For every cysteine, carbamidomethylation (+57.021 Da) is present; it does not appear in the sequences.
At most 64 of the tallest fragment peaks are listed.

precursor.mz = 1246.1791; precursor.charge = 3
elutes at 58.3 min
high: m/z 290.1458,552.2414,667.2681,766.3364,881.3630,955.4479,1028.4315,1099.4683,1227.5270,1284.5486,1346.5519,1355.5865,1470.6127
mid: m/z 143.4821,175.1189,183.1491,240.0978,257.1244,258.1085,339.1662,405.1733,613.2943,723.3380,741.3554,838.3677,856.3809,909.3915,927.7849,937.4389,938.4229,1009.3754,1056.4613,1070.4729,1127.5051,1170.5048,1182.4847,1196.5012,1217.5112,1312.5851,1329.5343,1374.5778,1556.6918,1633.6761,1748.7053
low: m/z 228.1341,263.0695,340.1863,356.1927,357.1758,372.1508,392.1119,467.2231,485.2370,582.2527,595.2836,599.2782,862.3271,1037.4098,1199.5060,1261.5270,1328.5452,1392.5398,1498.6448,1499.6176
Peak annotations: no ion series assigned
Peptide: no confident match
Measured neutral mass: 3735.515 Da

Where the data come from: Species of origin: Caenorhabditis elegans. Sample conditions: treatment: BS3 cross-linking; dose: 0.5 mM BS3; extract: in-gel trypsin digest of cross-linked bands. Proteins were proteolysed with trypsin. The mass spectrometer used for acquisition was Orbitrap Ascend.